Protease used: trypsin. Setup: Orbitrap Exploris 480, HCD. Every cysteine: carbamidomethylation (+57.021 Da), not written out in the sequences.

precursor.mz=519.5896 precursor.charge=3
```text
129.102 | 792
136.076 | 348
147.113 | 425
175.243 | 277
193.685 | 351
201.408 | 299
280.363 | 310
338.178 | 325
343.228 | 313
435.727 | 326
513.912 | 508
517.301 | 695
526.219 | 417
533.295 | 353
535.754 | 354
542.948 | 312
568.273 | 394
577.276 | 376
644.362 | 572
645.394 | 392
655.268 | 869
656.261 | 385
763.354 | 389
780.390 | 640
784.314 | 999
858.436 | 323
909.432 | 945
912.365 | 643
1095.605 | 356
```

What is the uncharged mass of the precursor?
(m/z − 1.00728) × 3 = 1555.747 Da.

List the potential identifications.
(pyro)-QREEEEQKLQEK, very high

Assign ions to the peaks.
129.10 [y1-18]; 147.11 [y1]; 513.91 [parent-17^3+]; 517.30 [y4]; 526.22 [b4]; 568.27 [b9-18^2+]; 577.28 [b9^2+]; 645.39 [y5]; 655.27 [b5]; 784.31 [b6]; 912.37 [b7]